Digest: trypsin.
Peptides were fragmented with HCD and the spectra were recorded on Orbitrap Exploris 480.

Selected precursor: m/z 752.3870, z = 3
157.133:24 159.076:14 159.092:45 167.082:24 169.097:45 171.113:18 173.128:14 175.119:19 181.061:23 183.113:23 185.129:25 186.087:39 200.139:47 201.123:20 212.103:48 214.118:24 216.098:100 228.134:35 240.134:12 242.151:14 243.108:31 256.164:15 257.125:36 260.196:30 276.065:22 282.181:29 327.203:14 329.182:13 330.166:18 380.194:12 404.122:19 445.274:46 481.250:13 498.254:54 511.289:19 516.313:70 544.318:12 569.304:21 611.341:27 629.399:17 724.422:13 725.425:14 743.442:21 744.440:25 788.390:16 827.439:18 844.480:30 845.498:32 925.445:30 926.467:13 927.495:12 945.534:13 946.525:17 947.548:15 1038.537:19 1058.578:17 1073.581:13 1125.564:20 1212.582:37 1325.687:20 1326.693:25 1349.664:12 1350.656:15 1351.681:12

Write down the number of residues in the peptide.
19 amino acid residues.

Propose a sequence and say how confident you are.
#1 SQWSLSQLLSSLHEDIQQR | very high

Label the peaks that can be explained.
immonium W = 159.092; y1+ = 175.119; b2+ = 216.098; internal-LSQ = 329.182; internal-LHE = 380.194; y4+ = 544.318; y6+ = 788.390; y14++ = 827.439; y7+ = 925.445; y16++ = 927.495; y8+ = 1038.537; y9+ = 1125.564; y10+ = 1212.582; y11+ = 1325.687; y11+ 13C = 1326.693
Likely also present: GTAPALTDILGGQVNLMC(cam)DQTTNIAGQLK (4+, m/z 750.88): b2+ = 159.076; y2+ = 260.196; y4+ = 445.274; b6+ = 511.289; y5+ = 516.313; y6+ = 629.399; y7+ = 743.442; y9+ = 945.534